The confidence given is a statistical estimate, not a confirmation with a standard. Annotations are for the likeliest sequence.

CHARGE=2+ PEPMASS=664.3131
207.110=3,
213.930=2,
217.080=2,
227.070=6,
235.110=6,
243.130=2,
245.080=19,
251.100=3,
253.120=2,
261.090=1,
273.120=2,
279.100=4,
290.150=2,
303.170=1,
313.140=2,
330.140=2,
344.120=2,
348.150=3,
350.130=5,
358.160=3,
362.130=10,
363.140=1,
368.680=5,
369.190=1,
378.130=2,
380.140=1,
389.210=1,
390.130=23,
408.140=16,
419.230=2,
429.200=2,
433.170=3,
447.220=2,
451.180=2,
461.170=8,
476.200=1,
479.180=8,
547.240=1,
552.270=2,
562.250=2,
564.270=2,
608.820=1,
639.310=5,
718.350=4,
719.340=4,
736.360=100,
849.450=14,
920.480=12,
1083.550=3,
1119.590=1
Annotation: 736.360 = y6, 390.130 = b3-H2O, 245.080 = b2, 408.140 = b3, 849.450 = y7, 920.480 = y8, 479.180 = b4, 461.170 = b4-H2O, 235.110 = int. YA, 227.070 = b2-H2O, 639.310 = y5, 368.680 = y6^2+, 719.340 = y6-NH3, 718.350 = y6-H2O, 279.100 = int. DY, 1083.550 = y9, 217.080 = a2, 552.270 = y4, 562.250 = int. PSYVD, 273.120 = y2-NH3, 451.180 = a4, 290.150 = y2, 389.210 = y3, 380.140 = a3
Sequence: EDYALPSYVDR
Estimated confidence: confident, 99%
Chemical formula: C59H86N14O21
Theoretical neutral mass: 1326.6092 Da
Error: +1.8 ppm
Explained intensity: 81%
Bond coverage: 8 of 10
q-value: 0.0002
Taxon: Rattus norvegicus
Observed mass: 1326.612 Da

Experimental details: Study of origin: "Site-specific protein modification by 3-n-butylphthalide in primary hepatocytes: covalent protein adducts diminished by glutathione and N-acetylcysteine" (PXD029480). The sample originates from Rattus norvegicus. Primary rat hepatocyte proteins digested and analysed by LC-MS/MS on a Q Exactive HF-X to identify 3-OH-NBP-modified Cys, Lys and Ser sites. The digestion used trypsin. Mass spectrometer used: Q Exactive HF-X.